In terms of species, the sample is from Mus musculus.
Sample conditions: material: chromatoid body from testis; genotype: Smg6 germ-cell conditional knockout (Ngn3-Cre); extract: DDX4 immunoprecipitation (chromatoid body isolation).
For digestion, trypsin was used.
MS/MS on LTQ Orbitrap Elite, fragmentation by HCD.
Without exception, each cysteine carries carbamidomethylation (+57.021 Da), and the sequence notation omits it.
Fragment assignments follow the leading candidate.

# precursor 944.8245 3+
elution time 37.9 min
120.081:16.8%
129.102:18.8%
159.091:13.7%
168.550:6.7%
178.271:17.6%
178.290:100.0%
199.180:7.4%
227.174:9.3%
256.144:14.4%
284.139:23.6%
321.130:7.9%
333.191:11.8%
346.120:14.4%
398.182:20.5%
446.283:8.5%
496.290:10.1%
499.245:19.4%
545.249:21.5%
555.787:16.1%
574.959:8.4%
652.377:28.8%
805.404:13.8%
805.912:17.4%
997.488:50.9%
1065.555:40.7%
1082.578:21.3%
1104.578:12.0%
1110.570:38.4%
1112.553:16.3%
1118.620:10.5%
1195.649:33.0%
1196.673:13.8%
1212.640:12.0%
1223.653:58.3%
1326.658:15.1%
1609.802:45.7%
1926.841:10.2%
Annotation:
m/z 333.19: y(2) +WK
m/z 446.28: y(3) +I
m/z 1065.56: y(8)
m/z 1212.64: y(9) +F
m/z 1326.66: y(10) +N
m/z 1609.80: y(12) +PW
m/z 805.40: y(12)++
m/z 496.29: b(4)
m/z 652.38: b(6) +GV
m/z 997.49: b(9) +CGQ
m/z 499.25: b(9)++
m/z 1110.57: b(10) +I
m/z 555.79: b(10)++
m/z 1223.65: b(11) +I
m/z 129.10: y(1)-H2O
m/z 1082.58: a(10)
m/z 199.18: int(II-CO)
m/z 227.17: int(II)
m/z 256.14: int(PW-CO)
m/z 284.14: int(PW)
m/z 346.12: int(CGQ)
m/z 398.18: int(PWN)
m/z 545.25: int(PWNF)
m/z 120.08: immonium F
m/z 159.09: immonium W
m/z 805.91: y(12)++ 13C
Proposed peptide: REPIGVCGQIIPWNFPMLMFIWK 90%
PTMs: only the fixed ones | Chemical formula: C135H202N32O29S3 | Matched intensity: 71% | Cleavages seen: 10 of 22 | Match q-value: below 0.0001 | Order not shown by the fragments: R1-I4, G5-V6, C7-Q9, P12-W13, P16-F20, W22-K23